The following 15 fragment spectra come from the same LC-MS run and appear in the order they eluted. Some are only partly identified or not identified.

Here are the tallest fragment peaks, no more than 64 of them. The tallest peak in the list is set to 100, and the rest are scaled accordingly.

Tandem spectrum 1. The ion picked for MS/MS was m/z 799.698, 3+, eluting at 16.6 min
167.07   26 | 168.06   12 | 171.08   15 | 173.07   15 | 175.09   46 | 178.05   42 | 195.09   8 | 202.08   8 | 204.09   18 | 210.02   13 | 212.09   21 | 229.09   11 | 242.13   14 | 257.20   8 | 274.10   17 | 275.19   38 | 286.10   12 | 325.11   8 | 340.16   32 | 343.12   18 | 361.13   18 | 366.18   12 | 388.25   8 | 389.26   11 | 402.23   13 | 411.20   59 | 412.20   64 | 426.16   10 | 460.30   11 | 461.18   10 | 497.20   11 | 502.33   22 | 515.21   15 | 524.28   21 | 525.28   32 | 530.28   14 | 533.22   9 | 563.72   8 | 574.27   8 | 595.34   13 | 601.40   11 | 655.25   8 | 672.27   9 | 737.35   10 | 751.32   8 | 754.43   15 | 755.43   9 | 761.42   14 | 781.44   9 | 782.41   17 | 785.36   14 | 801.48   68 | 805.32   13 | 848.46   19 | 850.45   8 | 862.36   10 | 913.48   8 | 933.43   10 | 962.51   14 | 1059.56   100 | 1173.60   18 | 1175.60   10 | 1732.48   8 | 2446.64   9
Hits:
  TGN[Deamidated]STATC[Carbamidomethyl]TTNNNPNSC[Carbamidomethyl]VNIKK - strong
Molecular formula: C93H157N31O39S2
Cleavages seen: 10 of 21
Order not shown by the fragments: T1-N3, T5-A6, T7-N12, N19-K22
Peak assignments:
  257.20 y2-H2O
  274.10 b3
  343.12 b4-H2O
  361.13 b4
  461.18 int. NSC[Carbamidomethyl]V
  502.33 y4
  515.21 b6-H2O
  530.28 y9++
  533.22 b6
  601.40 y5
  761.42 y6
  848.46 y7
  962.51 y8
  1059.56 y9
  1173.60 y10

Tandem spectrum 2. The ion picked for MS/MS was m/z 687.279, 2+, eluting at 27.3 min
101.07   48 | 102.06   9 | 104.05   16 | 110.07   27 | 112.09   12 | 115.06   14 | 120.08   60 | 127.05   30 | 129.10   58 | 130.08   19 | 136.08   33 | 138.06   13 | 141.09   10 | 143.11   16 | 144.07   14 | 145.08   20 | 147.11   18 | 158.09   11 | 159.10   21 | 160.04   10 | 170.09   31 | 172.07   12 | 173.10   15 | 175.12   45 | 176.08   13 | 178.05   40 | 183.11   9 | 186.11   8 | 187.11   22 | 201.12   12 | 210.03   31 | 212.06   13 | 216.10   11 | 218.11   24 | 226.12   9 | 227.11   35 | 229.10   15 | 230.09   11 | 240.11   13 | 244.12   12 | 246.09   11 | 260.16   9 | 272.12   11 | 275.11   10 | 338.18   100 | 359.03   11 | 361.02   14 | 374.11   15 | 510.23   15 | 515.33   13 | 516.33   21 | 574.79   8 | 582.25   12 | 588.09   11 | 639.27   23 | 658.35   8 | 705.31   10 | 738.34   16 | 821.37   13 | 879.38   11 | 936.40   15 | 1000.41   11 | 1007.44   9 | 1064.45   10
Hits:
  NMQDM[Oxidation]VED[Carbamidomethyl]YR - moderate
Peak assignments:
  101.07 immonium Q
  102.06 immonium E
  112.09 immonium R-NH3
  136.08 immonium Y
  158.09 y1-NH3
  175.12 y1
  246.09 b2
  338.18 y2
  510.23 y3
  639.27 y4
  738.34 y5
  821.37 y6-CH4SO
  936.40 y7-CH4SO
  1000.41 y7

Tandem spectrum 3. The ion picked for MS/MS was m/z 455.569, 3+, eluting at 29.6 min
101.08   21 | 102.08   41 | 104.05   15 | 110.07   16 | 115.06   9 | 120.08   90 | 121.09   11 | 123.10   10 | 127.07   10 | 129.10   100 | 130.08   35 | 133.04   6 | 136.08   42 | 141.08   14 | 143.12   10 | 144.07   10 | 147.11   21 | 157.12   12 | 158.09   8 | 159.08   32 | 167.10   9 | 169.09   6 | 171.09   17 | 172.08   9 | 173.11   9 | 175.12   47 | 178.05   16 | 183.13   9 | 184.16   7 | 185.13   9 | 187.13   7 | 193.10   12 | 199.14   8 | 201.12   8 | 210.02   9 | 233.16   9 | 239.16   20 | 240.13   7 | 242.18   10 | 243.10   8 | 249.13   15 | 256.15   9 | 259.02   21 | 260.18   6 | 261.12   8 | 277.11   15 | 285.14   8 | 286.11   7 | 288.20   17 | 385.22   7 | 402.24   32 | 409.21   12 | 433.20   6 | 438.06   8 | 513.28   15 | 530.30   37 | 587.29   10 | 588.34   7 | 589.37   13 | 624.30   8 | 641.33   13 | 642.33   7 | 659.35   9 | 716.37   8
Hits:
  [Carbamidomethyl]-IKFEMEQNLR - very weak
  IKFE[Carbamidomethyl]MEQNLR - very weak
Same sequence; the site is what is uncertain.
Peak assignments (top candidate):
  104.05 immonium M
  120.08 immonium F
  143.12 a1
  158.09 y1-NH3
  175.12 y1
  385.22 y3-NH3
  402.24 y3
  409.21 b6-H2O++
  513.28 y4-NH3
  530.30 y4
  587.29 b9-NH3++
  641.33 y5-H2O
  642.33 y5-NH3
  659.35 y5

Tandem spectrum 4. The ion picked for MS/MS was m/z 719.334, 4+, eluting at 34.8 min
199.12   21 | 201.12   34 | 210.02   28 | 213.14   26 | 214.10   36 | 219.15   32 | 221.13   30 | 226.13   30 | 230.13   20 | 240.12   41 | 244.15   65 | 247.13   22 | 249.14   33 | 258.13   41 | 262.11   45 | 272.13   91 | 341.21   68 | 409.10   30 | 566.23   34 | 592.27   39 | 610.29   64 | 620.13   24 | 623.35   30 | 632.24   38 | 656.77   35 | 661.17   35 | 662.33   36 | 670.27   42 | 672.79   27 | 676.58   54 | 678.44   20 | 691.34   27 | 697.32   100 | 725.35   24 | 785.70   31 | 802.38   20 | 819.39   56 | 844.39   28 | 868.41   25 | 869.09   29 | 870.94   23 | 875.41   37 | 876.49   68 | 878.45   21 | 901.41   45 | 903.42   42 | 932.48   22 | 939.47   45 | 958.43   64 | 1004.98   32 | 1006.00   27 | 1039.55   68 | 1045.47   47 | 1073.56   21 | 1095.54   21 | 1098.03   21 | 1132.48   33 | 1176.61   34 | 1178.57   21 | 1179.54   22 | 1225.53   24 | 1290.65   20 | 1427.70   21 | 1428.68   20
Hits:
  GDVFTC[Carbamidomethyl]SVMHEALHNHYTQK[Carbamidomethyl]SISR - moderate
Peak assignments:
  272.13 b3
  785.70 y19+++
  819.39 y20+++
  868.41 y21+++
  870.94 y14++
  876.49 y7
  939.47 y15++
  1004.98 y16++
  1039.55 y8
  1098.03 y18++
  1176.61 y9
  1290.65 y10
  1427.70 y11

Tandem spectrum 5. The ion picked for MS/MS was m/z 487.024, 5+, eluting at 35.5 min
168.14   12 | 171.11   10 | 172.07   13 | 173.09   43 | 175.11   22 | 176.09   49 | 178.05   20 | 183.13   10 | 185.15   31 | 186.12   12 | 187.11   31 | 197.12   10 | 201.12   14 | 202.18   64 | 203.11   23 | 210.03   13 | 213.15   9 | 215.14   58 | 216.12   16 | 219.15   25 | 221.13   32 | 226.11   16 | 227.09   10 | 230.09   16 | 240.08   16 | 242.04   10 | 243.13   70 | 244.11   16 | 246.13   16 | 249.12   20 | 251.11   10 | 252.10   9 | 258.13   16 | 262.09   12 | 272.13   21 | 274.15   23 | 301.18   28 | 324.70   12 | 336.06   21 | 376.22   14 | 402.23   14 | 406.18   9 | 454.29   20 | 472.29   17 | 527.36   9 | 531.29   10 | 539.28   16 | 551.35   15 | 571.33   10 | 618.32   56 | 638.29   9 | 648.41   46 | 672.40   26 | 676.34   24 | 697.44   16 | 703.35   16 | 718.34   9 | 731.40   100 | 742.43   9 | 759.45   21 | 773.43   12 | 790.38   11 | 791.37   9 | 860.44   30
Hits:
  GDVFTC[Carbamidomethyl]SVMHEALH[Carbamidomethyl]NHYTQK - very weak
  GDVFTC[Carbamidomethyl]SVMH[Carbamidomethyl]EALHNHYTQK - very weak
  GDVFTC[Carbamidomethyl]SVMHE[Carbamidomethyl]ALHNHYTQK - very weak
Same sequence; the site is what is uncertain.
Peak assignments (top candidate):
  272.13 b3
  376.22 y3
  539.28 y4
  676.34 y5
  790.38 y6

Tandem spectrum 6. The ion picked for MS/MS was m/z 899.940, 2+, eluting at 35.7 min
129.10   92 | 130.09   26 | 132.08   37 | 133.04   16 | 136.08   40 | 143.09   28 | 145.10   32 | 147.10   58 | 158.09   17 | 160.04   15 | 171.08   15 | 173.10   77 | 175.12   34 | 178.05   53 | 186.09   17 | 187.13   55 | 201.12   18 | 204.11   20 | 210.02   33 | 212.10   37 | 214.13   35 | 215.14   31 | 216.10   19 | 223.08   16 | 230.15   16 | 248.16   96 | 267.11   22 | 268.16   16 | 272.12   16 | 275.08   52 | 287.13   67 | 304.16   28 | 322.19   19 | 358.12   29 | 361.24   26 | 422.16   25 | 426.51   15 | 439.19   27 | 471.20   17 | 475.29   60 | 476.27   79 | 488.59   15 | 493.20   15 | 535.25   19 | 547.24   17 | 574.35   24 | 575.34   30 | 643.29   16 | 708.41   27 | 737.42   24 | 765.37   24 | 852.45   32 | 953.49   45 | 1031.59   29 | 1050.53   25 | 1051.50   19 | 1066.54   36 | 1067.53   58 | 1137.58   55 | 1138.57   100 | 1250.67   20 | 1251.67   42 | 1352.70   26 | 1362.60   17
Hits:
  TANC[Carbamidomethyl]TLANTN[Deamidated]YVNITK - strong
Molecular formula: C75H123N21O28S
Cleavages seen: 12 of 15
Order not shown by the fragments: T1-N3, T15-K16
Peak assignments:
  130.09 y1-NH3
  133.04 immonium C(cam)
  136.08 immonium Y
  145.10 a2
  230.15 y2-H2O
  248.16 y2
  287.13 b3
  361.24 y3
  475.29 y4
  574.35 y5
  643.29 b6-H2O
  737.42 y6
  852.45 y7
  953.49 y8
  1067.53 y9
  1138.57 y10
  1251.67 y11
  1352.70 y12

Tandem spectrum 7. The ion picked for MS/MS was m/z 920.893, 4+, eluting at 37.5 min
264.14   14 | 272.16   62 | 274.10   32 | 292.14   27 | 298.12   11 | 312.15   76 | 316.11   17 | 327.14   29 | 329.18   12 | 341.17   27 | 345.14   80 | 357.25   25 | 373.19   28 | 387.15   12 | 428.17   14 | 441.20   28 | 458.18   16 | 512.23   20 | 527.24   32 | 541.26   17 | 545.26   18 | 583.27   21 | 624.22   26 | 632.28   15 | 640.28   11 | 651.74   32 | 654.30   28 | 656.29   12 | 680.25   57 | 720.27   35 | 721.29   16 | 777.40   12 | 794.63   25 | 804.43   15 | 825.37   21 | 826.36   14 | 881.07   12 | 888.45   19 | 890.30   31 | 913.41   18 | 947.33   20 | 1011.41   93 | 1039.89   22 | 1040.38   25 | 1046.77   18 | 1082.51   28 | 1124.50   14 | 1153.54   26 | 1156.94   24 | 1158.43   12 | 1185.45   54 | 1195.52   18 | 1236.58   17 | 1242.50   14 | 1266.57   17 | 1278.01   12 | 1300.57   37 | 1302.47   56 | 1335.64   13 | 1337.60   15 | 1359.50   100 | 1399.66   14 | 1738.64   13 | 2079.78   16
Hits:
  TVATGDPVDEAAALPGHPQDTYDPEADH[Carbamidomethyl]EC[Carbamidomethyl]C[Carbamidomethyl]ER - very weak
  TVATGDPVDEAAALPGHPQDTYDPEADHE[Carbamidomethyl]C[Carbamidomethyl]C[Carbamidomethyl]ER - very weak
  TVATGDPVDEAAALPGHPQDTYDPEAD[Carbamidomethyl]HEC[Carbamidomethyl]C[Carbamidomethyl]ER - very weak
  TVATGDPVDEAAALPGHPQDTYDPE[Carbamidomethyl]ADHEC[Carbamidomethyl]C[Carbamidomethyl]ER - very weak
Same sequence; the site is what is uncertain.
Peak assignments (top candidate):
  272.16 b3
  274.10 int. TGD
  292.14 int. PGH
  316.11 int. DEA
  329.18 int. VATG
  345.14 int. QDT
  387.15 int. DEAA
  441.20 int. PVDE
  512.23 int. PVDEA
  527.24 b6-H2O
  545.26 b6
  583.27 int. PVDEAA
  624.22 y4
  632.28 int. PGHPQD
  680.25 y10++
  947.33 y6
  1039.89 y16++
  1185.45 y19++
  1359.50 y10
  1738.64 y13

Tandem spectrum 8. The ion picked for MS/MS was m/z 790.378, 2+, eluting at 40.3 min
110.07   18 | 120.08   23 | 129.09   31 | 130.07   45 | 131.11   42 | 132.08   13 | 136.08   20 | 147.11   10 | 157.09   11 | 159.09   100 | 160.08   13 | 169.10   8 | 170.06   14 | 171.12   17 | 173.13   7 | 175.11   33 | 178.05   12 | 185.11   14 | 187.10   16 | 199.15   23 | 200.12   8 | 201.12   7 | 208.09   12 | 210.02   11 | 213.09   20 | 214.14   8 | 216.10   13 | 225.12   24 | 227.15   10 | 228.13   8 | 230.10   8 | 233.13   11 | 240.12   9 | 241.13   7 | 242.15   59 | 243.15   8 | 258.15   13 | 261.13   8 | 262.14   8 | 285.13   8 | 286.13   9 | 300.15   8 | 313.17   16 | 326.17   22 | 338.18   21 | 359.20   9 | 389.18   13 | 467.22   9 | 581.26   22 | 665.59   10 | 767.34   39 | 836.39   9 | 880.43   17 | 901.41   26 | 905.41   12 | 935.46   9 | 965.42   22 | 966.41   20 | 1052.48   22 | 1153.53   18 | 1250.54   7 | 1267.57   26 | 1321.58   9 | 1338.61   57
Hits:
  LQANTD[Carbamidomethyl]LWNEYR - strong
Molecular formula: C69H102N20O23
Cleavages seen: 9 of 11
Order not shown by the fragments: L1-Q2, Y11-R12
Peak assignments:
  136.08 immonium Y
  159.09 immonium W
  242.15 b2
  338.18 y2
  467.22 y3
  581.26 y4
  767.34 y5
  880.43 y6
  1052.48 y7
  1153.53 y8
  1250.54 y9-NH3
  1267.57 y9
  1321.58 y10-NH3
  1338.61 y10

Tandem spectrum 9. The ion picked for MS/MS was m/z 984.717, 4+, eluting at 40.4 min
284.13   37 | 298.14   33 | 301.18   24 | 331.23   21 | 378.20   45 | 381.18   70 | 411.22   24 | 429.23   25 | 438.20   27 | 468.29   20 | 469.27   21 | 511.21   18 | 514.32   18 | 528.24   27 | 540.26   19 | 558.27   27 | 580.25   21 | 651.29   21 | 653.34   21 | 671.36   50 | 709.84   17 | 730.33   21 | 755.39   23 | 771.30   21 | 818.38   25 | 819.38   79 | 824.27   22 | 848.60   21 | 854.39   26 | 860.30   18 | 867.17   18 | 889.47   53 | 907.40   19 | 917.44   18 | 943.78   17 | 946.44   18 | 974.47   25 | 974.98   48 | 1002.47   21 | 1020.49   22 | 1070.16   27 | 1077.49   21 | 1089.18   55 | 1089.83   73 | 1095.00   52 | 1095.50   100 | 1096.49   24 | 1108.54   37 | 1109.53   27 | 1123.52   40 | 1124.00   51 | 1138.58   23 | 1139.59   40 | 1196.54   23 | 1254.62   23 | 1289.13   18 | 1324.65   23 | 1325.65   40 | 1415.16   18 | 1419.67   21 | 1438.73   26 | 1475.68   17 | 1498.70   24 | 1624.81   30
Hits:
  LLDSLEPPGE[Carbamidomethyl]PGPSTSIPENDTVDGREEKPAASDSSGK - very weak
Peak assignments:
  378.20 y4
  381.18 int. EPPG
  411.22 b4-H2O
  429.23 b4
  438.20 int. PPGE[Carbamidomethyl]
  580.25 y6
  651.29 y7
  653.34 b6-H2O
  671.36 b6
  709.84 y14++
  730.33 y21+++
  819.38 y9
  1089.18 y32+++
  1095.00 y21++
  1095.50 y21++ isotope
  1108.54 b10
  1498.70 y29-H2O++

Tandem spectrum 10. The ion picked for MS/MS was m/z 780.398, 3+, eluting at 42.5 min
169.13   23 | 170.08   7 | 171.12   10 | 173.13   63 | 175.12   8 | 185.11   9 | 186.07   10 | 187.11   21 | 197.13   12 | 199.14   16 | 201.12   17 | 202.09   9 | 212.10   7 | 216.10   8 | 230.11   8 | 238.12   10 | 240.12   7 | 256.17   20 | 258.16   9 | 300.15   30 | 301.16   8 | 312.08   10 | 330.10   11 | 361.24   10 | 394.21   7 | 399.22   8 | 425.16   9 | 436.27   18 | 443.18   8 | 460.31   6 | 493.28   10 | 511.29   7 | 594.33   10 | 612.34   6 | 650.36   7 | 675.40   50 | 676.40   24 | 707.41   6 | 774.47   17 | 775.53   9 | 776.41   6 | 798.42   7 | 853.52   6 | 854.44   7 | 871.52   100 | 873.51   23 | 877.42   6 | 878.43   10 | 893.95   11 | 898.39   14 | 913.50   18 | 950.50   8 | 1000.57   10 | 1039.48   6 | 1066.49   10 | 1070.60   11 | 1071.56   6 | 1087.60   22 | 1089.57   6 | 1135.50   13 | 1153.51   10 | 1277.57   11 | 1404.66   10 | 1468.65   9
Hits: no peptide assigned

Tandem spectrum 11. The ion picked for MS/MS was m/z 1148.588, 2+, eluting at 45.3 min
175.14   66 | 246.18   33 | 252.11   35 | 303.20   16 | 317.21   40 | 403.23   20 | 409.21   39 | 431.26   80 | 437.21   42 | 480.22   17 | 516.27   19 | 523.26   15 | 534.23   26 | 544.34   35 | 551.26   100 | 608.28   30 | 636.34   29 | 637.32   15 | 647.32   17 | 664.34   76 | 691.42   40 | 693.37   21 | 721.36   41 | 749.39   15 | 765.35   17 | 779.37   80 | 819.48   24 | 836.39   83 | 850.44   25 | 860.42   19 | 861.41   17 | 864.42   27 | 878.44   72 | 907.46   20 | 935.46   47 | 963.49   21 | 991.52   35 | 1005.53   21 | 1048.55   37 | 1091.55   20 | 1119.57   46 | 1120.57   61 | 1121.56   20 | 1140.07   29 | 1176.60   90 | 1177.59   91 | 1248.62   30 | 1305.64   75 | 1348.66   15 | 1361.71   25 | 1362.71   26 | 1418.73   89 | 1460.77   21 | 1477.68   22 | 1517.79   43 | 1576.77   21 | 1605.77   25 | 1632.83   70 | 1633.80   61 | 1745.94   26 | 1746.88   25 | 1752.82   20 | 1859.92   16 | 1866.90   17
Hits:
  NKDGHINVQELGD[Carbamidomethyl]VM[Oxidation]KQLGK - very weak
  NKDGHINVQE[Carbamidomethyl]LGDVM[Oxidation]KQLGK - very weak
Same sequence; the site is what is uncertain.
Peak assignments (top candidate):
  317.21 y3
  534.23 b5-H2O
  637.32 y11-NH3++
  647.32 b6-H2O
  779.37 b7
  819.48 y7
  850.44 a8
  860.42 b8-H2O
  861.41 b8-NH3
  878.44 b8
  991.52 y8
  1048.55 y9
  1091.55 y19++
  1140.07 precursor-NH3++
  1248.62 b11
  1305.64 b12
  1418.73 y12
  1477.68 b13
  1517.79 y13
  1576.77 b14

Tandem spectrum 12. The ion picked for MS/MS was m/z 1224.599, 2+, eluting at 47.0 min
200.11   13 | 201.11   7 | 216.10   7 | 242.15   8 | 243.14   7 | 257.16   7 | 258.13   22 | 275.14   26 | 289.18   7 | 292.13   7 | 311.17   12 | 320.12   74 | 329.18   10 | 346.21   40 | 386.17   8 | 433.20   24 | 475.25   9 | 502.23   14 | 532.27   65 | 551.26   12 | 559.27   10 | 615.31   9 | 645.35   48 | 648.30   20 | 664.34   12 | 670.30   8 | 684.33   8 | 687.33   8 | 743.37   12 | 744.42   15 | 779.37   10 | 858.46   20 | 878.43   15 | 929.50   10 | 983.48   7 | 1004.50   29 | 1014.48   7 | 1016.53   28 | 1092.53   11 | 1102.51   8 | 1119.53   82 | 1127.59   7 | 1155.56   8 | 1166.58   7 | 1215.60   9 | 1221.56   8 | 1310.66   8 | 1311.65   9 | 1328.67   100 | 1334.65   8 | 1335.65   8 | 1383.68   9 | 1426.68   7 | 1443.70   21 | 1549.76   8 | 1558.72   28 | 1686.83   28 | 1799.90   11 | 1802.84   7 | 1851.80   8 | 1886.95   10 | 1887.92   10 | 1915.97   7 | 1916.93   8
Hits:
  QYLQLDPQTQDLMLNENLDR via the M+1 peak - very weak
  LEIHYSNFQNLPGIRDTSGMR - very weak
More than one peptide fits the precursor and some of the fragments.
Peak assignments (top candidate):
  292.13 b2
  743.37 b6-H2O
  1004.50 y8
  1215.60 b10
  1426.68 b12-NH3
  1443.70 b12
  1686.83 y14

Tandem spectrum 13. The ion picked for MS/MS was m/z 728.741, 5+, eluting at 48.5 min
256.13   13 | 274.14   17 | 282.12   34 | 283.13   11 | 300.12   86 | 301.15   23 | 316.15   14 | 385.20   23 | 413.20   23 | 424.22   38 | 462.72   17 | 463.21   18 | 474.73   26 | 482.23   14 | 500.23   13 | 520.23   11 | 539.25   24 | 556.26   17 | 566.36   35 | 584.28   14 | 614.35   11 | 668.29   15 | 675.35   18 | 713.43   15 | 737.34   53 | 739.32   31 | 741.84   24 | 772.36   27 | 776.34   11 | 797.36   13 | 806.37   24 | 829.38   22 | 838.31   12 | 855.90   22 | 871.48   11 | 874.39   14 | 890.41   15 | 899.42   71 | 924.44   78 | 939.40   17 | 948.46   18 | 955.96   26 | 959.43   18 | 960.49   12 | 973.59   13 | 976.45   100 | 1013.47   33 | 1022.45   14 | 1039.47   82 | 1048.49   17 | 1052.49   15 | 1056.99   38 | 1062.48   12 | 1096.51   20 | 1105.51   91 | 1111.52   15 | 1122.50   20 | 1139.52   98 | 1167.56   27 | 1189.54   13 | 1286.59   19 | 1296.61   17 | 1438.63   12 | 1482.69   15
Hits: not identified

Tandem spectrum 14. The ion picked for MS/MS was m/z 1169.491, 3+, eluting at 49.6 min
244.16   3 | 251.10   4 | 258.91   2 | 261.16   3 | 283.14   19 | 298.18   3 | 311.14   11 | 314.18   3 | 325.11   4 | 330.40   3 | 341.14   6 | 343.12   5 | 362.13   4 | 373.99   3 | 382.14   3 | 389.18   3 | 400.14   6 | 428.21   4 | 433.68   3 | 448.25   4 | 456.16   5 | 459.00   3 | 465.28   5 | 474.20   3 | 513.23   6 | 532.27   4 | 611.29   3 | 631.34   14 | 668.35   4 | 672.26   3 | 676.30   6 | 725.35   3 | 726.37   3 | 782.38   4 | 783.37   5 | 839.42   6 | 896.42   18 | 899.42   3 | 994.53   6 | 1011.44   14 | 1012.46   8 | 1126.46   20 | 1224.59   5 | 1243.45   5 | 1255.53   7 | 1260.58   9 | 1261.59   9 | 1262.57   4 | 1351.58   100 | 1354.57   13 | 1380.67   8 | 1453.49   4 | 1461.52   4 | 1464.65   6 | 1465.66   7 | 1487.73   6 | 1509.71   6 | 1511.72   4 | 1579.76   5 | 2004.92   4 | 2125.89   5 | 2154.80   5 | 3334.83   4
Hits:
  FYYSEEDHGDGC[Carbamidomethyl]SYTDLLPQDDGGGGGYSSVR via the M+3 peak - strong
Molecular formula: C149H207N39O58S
Cleavages seen: 12 of 31
Order not shown by the fragments: F1-Y2, S4-D10, G11-L17, P19-Q20, G27-Y28, S29-R32
Peak assignments:
  251.10 int. YS
  283.14 a2
  311.14 b2
  341.14 int. PQD
  382.14 int. EDH
  448.25 y4
  474.20 b3
  668.35 y6
  672.26 b5-H2O
  676.30 y14++
  725.35 y7
  782.38 y8
  896.42 y10
  1011.44 y11
  1126.46 y12
  1243.45 b10
  1351.58 y14
  1464.65 y15
  1465.66 y15 isotope

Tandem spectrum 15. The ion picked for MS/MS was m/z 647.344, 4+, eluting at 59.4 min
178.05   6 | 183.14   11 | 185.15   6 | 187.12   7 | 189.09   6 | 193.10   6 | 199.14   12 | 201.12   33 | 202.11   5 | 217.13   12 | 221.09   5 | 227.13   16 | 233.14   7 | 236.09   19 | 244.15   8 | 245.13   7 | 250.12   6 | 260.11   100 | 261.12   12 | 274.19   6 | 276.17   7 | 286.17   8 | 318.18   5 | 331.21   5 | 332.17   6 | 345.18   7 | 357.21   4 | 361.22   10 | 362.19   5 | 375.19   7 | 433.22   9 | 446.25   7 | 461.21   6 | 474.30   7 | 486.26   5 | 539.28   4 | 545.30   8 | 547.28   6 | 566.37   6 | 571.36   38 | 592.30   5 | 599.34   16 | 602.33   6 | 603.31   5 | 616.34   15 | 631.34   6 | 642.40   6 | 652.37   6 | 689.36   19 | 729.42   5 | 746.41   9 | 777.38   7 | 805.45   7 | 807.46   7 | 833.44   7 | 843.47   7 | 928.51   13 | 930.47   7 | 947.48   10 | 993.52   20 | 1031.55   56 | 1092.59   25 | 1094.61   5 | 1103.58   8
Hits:
  KDLELFSNPFSFKPEYAPISVR via the M+2 peak - very strong
Molecular formula: C122H182N28O34
Cleavages seen: 13 of 21
Order not shown by the fragments: K1-L3, P9-K13, P14-E15, V21-R22
Peak assignments:
  274.19 y2
  357.21 b3
  361.22 y3
  474.30 y4
  486.26 b4
  571.36 y5
  599.34 b5
  642.40 y6
  746.41 b6
  805.45 y7
  833.44 b7
  947.48 b8
  1031.55 y9

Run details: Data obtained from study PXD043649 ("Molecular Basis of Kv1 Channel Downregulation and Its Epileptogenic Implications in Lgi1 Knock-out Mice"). Sample from Mus musculus. The sample: extract: anti-Kv1.2 immunoprecipitate (CHAPS-solubilised). Proteolytic enzyme: trypsin. The mass spectrometer used for acquisition was Q Exactive.